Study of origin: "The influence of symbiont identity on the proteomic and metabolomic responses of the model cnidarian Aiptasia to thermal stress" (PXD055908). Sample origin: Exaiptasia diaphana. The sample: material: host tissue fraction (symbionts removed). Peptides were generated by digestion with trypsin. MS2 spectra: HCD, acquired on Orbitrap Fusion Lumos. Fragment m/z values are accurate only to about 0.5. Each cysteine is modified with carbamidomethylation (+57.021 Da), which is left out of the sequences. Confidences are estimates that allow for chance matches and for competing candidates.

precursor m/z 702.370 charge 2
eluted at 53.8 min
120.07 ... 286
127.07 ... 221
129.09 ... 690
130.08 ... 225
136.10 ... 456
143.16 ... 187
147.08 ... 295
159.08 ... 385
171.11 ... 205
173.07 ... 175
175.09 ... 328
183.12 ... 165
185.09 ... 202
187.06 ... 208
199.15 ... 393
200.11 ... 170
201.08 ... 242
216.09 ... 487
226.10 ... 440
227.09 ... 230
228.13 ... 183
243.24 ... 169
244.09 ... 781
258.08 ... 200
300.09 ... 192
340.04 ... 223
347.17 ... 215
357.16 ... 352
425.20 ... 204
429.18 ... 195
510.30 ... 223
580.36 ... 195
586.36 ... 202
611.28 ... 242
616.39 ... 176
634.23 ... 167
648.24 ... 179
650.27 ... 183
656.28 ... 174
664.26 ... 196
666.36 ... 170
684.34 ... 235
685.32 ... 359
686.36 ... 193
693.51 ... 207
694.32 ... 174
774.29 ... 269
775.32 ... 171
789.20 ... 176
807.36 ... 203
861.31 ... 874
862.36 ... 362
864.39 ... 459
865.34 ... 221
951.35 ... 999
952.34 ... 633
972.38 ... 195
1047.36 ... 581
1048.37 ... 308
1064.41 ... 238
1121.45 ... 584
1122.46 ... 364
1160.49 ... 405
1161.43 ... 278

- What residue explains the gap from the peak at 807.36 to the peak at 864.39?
  The residue matching the gap of 57.03 is glycine (G), residue mass 57.02.

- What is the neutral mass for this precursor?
  It is 1402.725 Da, since (m/z − 1.00728) × 2 gives that value.

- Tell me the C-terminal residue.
  The residue is arginine (R).

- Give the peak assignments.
  127.07  a2
136.10  imm(Y)
175.09  y1
340.04  b4
425.20  a5
580.36  y4
807.36  y7
864.39  y8
865.34  y8 iso1
951.35  y9
952.34  y9 iso1
1064.41  y10
1121.45  y11
1122.46  y11 iso1

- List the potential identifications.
  GPQGLSGGGIEYIR
Chance of being right: 99%
Alternative assignments: none found

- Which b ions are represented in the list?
  b4.